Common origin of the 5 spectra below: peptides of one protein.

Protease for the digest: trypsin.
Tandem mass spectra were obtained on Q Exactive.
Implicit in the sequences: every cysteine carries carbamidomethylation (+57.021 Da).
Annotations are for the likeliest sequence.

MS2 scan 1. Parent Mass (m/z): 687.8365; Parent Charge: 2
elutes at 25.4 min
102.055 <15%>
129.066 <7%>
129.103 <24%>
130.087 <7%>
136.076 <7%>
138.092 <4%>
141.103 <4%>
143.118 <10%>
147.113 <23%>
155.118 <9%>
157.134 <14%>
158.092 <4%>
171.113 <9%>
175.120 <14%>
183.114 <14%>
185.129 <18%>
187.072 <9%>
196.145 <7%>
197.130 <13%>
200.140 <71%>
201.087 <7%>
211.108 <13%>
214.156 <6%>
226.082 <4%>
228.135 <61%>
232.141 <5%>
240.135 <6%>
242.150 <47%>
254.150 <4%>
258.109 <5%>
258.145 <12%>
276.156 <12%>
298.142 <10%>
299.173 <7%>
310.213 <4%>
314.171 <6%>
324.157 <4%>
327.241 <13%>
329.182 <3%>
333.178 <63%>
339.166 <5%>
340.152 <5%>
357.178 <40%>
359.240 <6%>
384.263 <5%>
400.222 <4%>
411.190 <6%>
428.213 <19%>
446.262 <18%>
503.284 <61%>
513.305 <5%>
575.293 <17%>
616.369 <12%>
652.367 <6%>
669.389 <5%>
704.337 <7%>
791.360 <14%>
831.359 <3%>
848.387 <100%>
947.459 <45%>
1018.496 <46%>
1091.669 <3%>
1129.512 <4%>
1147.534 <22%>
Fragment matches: 175.120 (y1 +R) | 232.141 (y2 +G) | 575.293 (y5 +SQQ) | 704.337 (y6 +E) | 791.360 (y7 +S) | 848.387 (y8 +G) | 947.459 (y9 +V) | 1018.496 (y10 +A) | 1147.534 (y11 +E) | 228.135 (b2 +NL) | 357.178 (b3 +E) | 428.213 (b4 +A) | 158.092 (y1-NH3) | 831.359 (y8-NH3) | 1129.512 (y11-H2O) | 211.108 (b2-NH3) | 339.166 (b3-H2O) | 340.152 (b3-NH3) | 411.190 (b4-NH3) | 200.140 (a2) | 329.182 (a3) | 400.222 (a4) | 143.118 (internal AV-CO) | 171.113 (internal AV) | 201.087 (internal EA) | 314.171 (internal LEA) | 102.055 (imm E)
Possible identities:
* NLEAVGSESQQGR, very high

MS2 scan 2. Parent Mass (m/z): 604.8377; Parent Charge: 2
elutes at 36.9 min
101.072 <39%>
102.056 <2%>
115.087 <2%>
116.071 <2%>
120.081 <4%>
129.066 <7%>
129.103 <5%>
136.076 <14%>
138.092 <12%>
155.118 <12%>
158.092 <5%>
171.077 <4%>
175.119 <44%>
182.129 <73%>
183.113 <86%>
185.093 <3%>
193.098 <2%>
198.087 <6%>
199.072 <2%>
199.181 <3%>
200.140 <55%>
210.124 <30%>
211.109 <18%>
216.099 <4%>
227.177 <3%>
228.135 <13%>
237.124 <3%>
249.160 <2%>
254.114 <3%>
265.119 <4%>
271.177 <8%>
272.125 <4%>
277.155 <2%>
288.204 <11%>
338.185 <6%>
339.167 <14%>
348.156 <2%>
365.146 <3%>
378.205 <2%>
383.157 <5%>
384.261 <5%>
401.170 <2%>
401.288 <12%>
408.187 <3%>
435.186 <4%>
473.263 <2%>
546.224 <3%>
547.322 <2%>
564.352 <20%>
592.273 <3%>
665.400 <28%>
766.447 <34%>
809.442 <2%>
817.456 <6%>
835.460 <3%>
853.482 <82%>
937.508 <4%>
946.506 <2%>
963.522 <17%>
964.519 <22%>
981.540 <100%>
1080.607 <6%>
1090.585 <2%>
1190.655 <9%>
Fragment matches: 175.119 (y1 +R) | 288.204 (y2 +I) | 401.288 (y3 +L) | 564.352 (y4 +Y) | 665.400 (y5 +T) | 766.447 (y6 +T) | 853.482 (y7 +S) | 981.540 (y8 +Q) | 1080.607 (y9 +V) | 228.135 (b2 +QV) | 158.092 (y1-NH3) | 271.177 (y2-NH3) | 384.261 (y3-NH3) | 547.322 (y4-NH3) | 963.522 (y8-H2O) | 964.519 (y8-NH3) | 210.124 (b2-H2O) | 211.109 (b2-NH3) | 338.185 (b3-H2O) | 339.167 (b3-NH3) | 101.072 (a1) | 200.140 (a2) | 198.087 (internal QS-H2O) | 199.181 (internal LI-CO) | 216.099 (internal QS) | 227.177 (internal LI) | 237.124 (internal TY-CO) | 249.160 (internal YL-CO) | 265.119 (internal TY) | 277.155 (internal YL) | 378.205 (internal TYL) | 136.076 (imm Y)
Possible identities:
* QVQSTTYLIR, very high

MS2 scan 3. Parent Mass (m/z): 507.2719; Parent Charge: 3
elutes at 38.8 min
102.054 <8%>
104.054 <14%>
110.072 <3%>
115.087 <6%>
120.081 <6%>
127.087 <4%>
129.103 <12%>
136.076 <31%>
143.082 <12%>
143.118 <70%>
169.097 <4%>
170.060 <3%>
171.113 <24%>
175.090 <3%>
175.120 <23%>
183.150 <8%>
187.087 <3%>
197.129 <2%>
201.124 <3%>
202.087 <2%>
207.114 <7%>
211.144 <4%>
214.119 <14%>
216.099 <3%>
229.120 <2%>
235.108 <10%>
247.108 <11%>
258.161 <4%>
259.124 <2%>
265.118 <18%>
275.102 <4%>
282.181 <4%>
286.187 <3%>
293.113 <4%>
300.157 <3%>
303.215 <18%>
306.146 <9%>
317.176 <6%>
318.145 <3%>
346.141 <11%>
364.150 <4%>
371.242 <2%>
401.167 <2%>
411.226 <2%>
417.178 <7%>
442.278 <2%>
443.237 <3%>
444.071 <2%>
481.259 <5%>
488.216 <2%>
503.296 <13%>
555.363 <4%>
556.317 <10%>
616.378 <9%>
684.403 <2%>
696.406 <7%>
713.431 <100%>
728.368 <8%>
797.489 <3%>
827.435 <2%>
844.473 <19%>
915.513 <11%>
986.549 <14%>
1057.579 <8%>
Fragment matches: 175.120 (y1 +R) | 303.215 (y2 +K) | 503.296 (y4 +AE) | 616.378 (y5 +L) | 713.431 (y6 +P) | 844.473 (y7 +M) | 915.513 (y8 +A) | 986.549 (y9 +A) | 1057.579 (y10 +A) | 171.113 (b2 +AV) | 300.157 (b3 +E) | 286.187 (y2-NH3) | 696.406 (y6-NH3) | 143.118 (a2) | 115.087 (internal AA-CO) | 143.082 (internal AA) | 183.150 (internal PL-CO) | 201.124 (internal VE-CO) | 207.114 (internal YA-CO) | 211.144 (internal PL) | 214.119 (internal AAA) | 229.120 (internal VE) | 235.108 (internal YA) | 265.118 (internal EY-CO) | 275.102 (internal EY-H2O) | 282.181 (internal PLA) | 293.113 (internal EY) | 306.146 (internal YAA) | 346.141 (internal EYA-H2O) | 364.150 (internal EYA) | 411.226 (internal PLAE) | 102.054 (imm E) | 104.054 (imm M) | 136.076 (imm Y)
Possible identities:
* AVEYAAAMPLAEKR, very high

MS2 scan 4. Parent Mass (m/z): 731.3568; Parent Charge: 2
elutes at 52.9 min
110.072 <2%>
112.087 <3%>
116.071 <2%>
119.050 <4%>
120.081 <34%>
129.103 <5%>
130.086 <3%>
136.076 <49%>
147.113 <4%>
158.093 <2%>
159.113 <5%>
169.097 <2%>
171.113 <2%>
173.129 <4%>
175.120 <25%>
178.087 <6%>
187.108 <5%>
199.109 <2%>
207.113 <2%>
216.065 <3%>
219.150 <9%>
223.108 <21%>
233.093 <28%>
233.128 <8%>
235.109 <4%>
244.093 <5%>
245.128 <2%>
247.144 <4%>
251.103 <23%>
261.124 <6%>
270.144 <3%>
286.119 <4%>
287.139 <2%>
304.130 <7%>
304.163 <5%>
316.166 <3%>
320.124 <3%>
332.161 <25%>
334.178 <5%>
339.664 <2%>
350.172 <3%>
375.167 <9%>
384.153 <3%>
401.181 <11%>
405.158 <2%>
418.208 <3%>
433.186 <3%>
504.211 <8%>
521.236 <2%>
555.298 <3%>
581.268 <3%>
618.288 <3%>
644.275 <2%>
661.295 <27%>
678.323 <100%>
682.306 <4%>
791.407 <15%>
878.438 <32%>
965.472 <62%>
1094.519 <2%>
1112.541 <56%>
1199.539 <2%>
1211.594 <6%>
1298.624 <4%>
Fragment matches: 175.120 (y1 +R) | 304.163 (y2 +E) | 418.208 (y3 +N) | 581.268 (y4 +Y) | 678.323 (y5 +P) | 791.407 (y6 +I) | 878.438 (y7 +S) | 965.472 (y8 +S) | 1112.541 (y9 +F) | 251.103 (b2 +YS) | 350.172 (b3 +V) | 158.093 (y1-NH3) | 287.139 (y2-NH3) | 401.181 (y3-NH3) | 661.295 (y5-NH3) | 233.093 (b2-H2O) | 332.161 (b3-H2O) | 223.108 (a2) | 159.113 (internal SV-CO) | 169.097 (internal SV-H2O) | 187.108 (internal SV) | 207.113 (internal FS-CO) | 219.150 (internal VF-CO) | 233.128 (internal PY-CO) | 235.109 (internal FS) | 244.093 (internal NE) | 247.144 (internal VF) | 261.124 (internal PY) | 316.166 (internal SVF-H2O) | 334.178 (internal SVF) | 375.167 (internal PYN) | 504.211 (internal PYNE) | 112.087 (imm R-NH3) | 120.081 (imm F) | 136.076 (imm Y)
Possible identities:
* YSVFSSIPYNER, very high

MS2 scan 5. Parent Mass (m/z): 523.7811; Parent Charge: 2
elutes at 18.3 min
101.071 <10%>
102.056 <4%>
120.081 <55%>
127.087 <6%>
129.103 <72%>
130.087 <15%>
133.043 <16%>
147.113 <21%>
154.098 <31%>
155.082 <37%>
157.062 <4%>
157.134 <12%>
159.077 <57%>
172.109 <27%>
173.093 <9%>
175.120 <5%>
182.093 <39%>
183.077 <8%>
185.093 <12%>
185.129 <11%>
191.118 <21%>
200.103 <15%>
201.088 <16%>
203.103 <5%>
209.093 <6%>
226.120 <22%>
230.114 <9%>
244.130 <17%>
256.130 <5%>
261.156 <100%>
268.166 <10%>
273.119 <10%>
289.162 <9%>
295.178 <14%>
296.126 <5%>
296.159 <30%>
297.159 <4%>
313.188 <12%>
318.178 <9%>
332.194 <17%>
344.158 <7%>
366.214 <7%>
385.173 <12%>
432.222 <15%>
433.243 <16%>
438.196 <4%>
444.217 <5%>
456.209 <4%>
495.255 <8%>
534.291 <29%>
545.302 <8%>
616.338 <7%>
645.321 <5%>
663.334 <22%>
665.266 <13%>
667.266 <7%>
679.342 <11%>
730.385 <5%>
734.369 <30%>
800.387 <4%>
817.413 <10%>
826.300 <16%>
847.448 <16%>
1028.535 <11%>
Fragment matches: 147.113 (y1 +K) | 261.156 (y2 +N) | 332.194 (y3 +A) | 433.243 (y4 +T) | 534.291 (y5 +T) | 663.334 (y6 +E) | 734.369 (y7 +A) | 847.448 (y8 +L) | 200.103 (b2 +QA) | 313.188 (b3 +L) | 129.103 (y1-H2O) | 130.087 (y1-NH3) | 244.130 (y2-NH3) | 645.321 (y6-H2O) | 182.093 (b2-H2O) | 183.077 (b2-NH3) | 295.178 (b3-H2O) | 296.159 (b3-NH3) | 366.214 (b4-H2O) | 495.255 (b5-H2O) | 101.071 (a1) | 172.109 (a2) | 155.082 (internal TA-H2O) | 157.134 (internal AL-CO) | 173.093 (internal TA) | 185.093 (internal TT-H2O) | 185.129 (internal AL) | 201.088 (internal AE) | 203.103 (internal TT) | 102.056 (imm E)
Possible identities:
* QALAETTANK, very high
Apparently also in the isolation window: SAASNALNGNK (2+), giving 159.077 (b2) | 230.114 (b3) | 318.178 (y3) | 432.222 (y4) | 545.302 (y5) | 730.385 (y7)

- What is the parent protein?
  DUF4139 domain-containing protein (HMPREF9195_00629, A0AA87TFT8, Treponema medium).

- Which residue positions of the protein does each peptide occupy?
  AVEYAAAMPLAEKR (299-312), YSVFSSIPYNER (388-399), QVQSTTYLIR (482-491), QALAETTANK (516-525), NLEAVGSESQQGR (616-628).

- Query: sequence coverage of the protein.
  59 out of 672 residues (9%).